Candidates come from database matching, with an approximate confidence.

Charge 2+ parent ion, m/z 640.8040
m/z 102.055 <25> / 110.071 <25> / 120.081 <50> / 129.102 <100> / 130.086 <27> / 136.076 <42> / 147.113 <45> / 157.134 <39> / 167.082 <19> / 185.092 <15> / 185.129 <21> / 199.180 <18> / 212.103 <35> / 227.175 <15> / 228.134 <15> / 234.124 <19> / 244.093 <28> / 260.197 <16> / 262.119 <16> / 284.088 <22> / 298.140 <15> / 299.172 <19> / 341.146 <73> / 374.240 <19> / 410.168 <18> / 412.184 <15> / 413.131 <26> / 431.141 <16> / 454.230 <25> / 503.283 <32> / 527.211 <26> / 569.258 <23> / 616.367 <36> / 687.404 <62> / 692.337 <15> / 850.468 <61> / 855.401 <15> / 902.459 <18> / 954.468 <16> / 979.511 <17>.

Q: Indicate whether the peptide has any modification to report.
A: Yes - phosphorylation on S7 and phosphorylation on S8.

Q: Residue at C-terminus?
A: The residue is lysine (K).

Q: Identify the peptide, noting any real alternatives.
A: ILFIEAS[Phospho]S[Phospho]IK [high, 99%]

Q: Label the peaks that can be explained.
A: y1 = 147.113; y2 = 260.197; b2 = 227.175; b3 = 374.240; b5 = 616.367; b6 = 687.404; y1-H2O = 129.102; y1-NH3 = 130.086; y3-NH3 = 410.168; a2 = 199.180; internal LFIE = 503.283; Imm-E = 102.055; Imm-F = 120.081